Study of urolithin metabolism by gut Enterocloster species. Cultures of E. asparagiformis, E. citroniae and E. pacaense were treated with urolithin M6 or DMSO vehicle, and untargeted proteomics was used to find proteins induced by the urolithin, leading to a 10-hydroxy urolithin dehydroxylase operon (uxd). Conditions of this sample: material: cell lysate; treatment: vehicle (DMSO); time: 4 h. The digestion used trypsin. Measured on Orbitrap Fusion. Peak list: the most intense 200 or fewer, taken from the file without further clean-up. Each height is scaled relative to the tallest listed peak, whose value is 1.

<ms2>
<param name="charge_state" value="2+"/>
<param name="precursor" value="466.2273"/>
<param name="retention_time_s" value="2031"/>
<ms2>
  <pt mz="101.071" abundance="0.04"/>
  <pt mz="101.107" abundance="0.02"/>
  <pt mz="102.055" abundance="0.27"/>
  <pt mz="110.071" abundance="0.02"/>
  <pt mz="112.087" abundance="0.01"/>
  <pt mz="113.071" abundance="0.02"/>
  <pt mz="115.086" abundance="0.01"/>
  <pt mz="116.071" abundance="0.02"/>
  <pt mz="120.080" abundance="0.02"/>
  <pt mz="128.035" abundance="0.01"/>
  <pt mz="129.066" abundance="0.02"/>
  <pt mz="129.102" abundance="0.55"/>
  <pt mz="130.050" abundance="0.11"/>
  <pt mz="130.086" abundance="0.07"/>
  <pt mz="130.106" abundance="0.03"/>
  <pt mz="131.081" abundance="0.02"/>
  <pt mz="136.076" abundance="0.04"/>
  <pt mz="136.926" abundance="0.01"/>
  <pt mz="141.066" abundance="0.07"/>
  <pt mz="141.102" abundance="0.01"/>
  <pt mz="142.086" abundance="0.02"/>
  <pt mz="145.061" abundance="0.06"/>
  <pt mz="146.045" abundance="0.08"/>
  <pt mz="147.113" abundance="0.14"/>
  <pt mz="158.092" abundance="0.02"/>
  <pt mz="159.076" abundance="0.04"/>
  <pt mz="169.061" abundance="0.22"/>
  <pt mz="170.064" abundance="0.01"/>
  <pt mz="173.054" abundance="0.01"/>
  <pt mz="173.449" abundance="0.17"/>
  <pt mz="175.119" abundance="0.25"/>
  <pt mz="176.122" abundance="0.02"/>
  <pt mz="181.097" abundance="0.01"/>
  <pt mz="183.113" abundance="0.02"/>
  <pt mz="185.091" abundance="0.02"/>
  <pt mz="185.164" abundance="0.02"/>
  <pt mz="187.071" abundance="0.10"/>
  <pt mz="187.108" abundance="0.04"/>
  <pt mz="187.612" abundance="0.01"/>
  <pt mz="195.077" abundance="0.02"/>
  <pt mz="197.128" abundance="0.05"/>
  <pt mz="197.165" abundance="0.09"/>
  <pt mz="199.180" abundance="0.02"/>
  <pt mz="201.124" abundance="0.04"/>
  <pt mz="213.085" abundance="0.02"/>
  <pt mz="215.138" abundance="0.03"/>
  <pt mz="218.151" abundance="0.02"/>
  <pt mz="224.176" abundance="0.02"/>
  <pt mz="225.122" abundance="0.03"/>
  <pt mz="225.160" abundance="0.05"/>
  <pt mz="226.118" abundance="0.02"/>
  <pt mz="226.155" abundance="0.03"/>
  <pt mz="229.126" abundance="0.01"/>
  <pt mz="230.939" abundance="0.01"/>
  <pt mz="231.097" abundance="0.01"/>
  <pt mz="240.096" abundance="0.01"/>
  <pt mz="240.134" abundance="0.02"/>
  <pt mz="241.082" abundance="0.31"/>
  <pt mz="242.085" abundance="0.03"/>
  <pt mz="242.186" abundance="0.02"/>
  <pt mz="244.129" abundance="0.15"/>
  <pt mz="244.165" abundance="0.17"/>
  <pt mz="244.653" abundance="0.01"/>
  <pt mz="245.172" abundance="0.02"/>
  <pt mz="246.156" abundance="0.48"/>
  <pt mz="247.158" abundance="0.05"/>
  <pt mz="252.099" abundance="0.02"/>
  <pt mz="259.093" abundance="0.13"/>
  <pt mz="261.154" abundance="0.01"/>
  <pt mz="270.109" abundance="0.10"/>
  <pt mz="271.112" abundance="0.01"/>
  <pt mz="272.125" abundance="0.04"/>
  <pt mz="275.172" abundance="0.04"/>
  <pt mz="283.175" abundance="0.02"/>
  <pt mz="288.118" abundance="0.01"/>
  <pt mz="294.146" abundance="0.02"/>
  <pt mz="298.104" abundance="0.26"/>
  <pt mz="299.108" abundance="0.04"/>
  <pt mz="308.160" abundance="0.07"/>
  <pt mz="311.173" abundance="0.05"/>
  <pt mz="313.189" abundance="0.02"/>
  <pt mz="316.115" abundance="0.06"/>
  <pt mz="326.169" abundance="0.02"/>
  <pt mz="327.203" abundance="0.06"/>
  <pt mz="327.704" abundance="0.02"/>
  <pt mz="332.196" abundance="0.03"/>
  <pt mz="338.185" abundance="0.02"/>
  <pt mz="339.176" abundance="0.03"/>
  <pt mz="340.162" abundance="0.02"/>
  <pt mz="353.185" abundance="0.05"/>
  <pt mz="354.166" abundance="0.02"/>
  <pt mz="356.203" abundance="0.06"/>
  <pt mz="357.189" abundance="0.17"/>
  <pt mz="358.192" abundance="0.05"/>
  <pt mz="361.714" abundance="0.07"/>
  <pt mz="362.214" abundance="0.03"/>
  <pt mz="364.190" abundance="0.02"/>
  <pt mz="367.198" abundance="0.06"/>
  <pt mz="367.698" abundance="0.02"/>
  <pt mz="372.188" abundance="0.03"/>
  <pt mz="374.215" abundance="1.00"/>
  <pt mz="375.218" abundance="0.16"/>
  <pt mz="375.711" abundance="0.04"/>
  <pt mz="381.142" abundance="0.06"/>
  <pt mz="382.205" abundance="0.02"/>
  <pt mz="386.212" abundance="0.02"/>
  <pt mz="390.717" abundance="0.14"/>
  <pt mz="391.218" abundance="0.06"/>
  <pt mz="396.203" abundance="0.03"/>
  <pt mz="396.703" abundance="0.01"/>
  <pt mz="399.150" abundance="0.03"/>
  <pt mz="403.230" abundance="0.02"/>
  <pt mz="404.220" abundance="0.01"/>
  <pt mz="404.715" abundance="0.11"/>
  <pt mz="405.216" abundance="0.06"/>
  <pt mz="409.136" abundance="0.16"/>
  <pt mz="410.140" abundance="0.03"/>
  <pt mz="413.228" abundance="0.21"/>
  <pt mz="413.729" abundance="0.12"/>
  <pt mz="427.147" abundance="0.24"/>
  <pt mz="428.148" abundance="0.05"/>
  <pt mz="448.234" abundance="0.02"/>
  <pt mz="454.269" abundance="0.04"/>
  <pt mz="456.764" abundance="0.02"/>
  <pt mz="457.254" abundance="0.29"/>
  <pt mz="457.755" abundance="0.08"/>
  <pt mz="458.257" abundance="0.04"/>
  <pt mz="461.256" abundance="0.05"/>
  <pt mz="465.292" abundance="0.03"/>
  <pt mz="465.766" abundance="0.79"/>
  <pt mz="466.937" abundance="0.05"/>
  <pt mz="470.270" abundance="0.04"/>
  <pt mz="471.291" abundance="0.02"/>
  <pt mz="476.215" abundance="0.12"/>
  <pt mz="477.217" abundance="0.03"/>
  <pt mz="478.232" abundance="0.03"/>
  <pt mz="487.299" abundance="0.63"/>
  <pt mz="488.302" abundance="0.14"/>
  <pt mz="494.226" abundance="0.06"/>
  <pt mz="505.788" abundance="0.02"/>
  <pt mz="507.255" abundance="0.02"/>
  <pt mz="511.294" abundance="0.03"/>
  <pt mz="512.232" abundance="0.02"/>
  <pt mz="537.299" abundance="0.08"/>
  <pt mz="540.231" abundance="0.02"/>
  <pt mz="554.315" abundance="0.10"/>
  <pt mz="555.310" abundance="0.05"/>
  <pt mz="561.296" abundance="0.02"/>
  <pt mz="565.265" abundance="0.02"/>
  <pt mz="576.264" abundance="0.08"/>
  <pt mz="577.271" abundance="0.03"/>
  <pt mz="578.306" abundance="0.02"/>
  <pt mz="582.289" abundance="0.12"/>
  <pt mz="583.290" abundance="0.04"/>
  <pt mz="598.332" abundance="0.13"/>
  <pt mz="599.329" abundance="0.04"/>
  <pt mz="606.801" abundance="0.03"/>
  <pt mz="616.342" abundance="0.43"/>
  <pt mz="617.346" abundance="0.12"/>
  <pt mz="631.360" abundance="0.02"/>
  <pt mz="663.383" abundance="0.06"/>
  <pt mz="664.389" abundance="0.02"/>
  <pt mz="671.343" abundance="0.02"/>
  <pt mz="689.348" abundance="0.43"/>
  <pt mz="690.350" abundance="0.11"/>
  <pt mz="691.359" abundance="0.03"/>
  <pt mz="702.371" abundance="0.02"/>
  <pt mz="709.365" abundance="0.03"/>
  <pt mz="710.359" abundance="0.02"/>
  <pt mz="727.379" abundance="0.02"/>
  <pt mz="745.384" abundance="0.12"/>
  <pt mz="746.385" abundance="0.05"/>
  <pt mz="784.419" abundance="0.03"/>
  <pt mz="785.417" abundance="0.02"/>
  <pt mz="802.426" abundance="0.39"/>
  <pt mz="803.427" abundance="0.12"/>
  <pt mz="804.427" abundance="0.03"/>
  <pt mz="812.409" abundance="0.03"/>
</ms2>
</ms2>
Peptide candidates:
1. EGEEIQAR 0.99
Molecular formula: C37H62N12O16
Theoretical neutral mass: 930.4407 Da
Precursor error: -0.7 ppm
Bonds covered: 6 of 7
Residues the ladder does not order: E1-G2
Peak annotations:
| m/z | ion |
|---|---|
| 101.071 | immonium Q |
| 102.055 | a1+ |
| 112.087 | immonium R-NH3 |
| 158.092 | y1-NH3+ |
| 159.076 | a2+ |
| 169.061 | b2-H2O+ |
| 170.064 | b2-H2O+ M+1 |
| 175.119 | y1+ |
| 176.122 | y1+ M+1 |
| 187.071 | b2+ |
| 231.097 | EE-CO internal |
| 241.082 | EE-H2O internal |
| 242.085 | EE-H2O internal M+1 |
| 246.156 | y2+ |
| 247.158 | y2+ M+1 |
| 259.093 | EE internal |
| 288.118 | a3+ |
| 298.104 | b3-H2O+ |
| 299.108 | b3-H2O+ M+1 |
| 313.189 | IQA internal |
| 316.115 | b3+ |
| 356.203 | y3-H2O+ |
| 357.189 | y3-NH3+ |
| 358.192 | y3-NH3+ M+1 |
| 364.190 | y6-H2O++ |
| 374.215 | y3+ |
| 375.218 | y3+ M+1 |
| 427.147 | b4-H2O+ |
| 428.148 | b4-H2O+ M+1 |
| 470.270 | y4-NH3+ |
| 487.299 | y4+ |
| 488.302 | y4+ M+1 |
| 540.231 | b5-H2O+ |
| 598.332 | y5-H2O+ |
| 616.342 | y5+ |
| 617.346 | y5+ M+1 |
| 727.379 | y6-H2O+ |
| 745.384 | y6+ |
| 746.385 | y6+ M+1 |